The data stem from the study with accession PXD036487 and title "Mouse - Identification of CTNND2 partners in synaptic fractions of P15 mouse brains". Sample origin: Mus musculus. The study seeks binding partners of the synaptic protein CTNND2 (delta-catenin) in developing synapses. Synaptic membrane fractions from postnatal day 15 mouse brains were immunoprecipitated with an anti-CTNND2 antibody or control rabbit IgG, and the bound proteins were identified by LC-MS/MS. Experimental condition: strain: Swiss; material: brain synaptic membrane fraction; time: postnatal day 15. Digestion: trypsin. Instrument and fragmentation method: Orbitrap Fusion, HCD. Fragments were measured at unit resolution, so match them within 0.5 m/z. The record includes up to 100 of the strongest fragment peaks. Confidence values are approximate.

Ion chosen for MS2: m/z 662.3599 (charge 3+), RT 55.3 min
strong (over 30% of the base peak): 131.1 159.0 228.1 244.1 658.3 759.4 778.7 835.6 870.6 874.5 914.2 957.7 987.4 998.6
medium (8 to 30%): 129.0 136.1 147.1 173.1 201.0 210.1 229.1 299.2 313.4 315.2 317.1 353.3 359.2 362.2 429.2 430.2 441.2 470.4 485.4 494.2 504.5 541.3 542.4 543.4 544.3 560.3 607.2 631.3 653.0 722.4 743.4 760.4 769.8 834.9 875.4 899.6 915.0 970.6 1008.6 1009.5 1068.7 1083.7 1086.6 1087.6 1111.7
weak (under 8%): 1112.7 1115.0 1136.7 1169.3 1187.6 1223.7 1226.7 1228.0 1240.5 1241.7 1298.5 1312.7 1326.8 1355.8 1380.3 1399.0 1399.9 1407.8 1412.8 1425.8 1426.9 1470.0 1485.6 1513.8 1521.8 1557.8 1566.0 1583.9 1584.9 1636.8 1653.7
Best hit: ASSALLRVTVLDTNDNAPK, probability 99%
Calculated mass: 1984.0589 Da | Mass error: -0.5 ppm | Cleavages seen: 16 of 18 | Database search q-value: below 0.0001 | Source protein: Protocadherin 1 (Pcdh1, F7BJK1) | Protein's organism: Mus musculus | Measured neutral mass: 1984.058 Da | Stretches of unproven order: L6-V8
Peak annotations: 147.1 (y1) | 244.1 (y2) | 315.2 (y3) | 429.2 (y4) | 544.3 (y5) | 658.3 (y6) | 759.4 (y7) | 874.5 (y8) | 987.4 (y9) | 494.2 (y9^2) | 1086.6 (y10) | 1187.6 (y11) | 778.7 (y14^2) | 834.9 (y15^2) | 870.6 (y16^2) | 914.2 (y17^2) | 957.7 (y18^2) | 159.0 (b2) | 317.1 (b4) | 899.6 (b9) | 998.6 (b10) | 1111.7 (b11) | 1226.7 (b12) | 129.0 (y1-H2O) | 485.4 (y9-H2O^2) | 1425.8 (y13-NH3) | 228.1 (b3-H2O) | 299.2 (b4-H2O) | 441.2 (b9-H2O^2) | 131.1 (a2) | 760.4 (y7 isotope) | 875.4 (y8 isotope) | 1087.6 (y10 isotope) | 1112.7 (b11 isotope) | 1426.9 (y13-NH3 isotope)